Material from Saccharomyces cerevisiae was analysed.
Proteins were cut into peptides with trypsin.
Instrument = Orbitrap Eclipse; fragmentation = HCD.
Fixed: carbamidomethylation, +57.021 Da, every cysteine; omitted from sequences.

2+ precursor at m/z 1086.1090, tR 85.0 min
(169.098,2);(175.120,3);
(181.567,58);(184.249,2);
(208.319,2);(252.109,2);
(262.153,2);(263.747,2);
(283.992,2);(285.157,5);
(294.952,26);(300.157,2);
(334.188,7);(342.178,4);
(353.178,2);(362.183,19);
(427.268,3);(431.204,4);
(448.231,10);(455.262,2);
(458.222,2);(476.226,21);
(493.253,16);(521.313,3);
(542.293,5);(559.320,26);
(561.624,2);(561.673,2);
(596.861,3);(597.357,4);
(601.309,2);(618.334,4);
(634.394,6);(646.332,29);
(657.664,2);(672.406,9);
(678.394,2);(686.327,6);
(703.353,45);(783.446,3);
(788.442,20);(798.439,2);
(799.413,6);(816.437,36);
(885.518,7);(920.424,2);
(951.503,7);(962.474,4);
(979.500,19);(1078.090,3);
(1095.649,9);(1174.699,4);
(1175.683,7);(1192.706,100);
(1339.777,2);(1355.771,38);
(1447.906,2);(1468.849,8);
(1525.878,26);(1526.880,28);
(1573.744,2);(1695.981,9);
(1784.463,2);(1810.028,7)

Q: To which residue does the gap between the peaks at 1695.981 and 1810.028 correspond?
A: With a residue mass of 114.043, asparagine (N) matches the gap of 114.047.

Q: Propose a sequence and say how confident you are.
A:
1. (pyro)-QLHNK(ac)GIYPPINVLPSLSR | 99%

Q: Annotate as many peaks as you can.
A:
175.120  y(1)
252.109  int. HN
262.153  y(2)
285.157  int. NK(ac)
334.188  a(3)
342.178  int. NK(ac)G
362.183  b(3)
448.231  a(4)
455.262  int. NK(ac)GI
476.226  b(4)
521.313  int. PPINV
542.293  y(5)-NH3
559.320  y(5)
596.861  y(11)++
597.357  y(11)++ M+1
618.334  a(5)
634.394  int. PPINVL
646.332  b(5)
672.406  y(6)
678.394  y(12)++
686.327  b(6)-NH3
703.353  b(6)
788.442  a(7)
799.413  b(7)-NH3
816.437  b(7)
885.518  y(8)
951.503  a(8)
962.474  b(8)-NH3
979.500  b(8)
1095.649  y(10)
1174.699  y(11)-H2O
1175.683  y(11)-NH3
1192.706  y(11)
1355.771  y(12)
1468.849  y(13)
1525.878  y(14)
1526.880  y(14) M+1
1695.981  y(15)
1810.028  y(16)

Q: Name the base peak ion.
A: The ion observed at m/z 1192.706 is y(11). It represents the last 11 residues (PPINVLPSLSR), charge 1+.

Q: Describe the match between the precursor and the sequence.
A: The calculated m/z equals 1086.1022; accordingly, the error equals +6.2 ppm.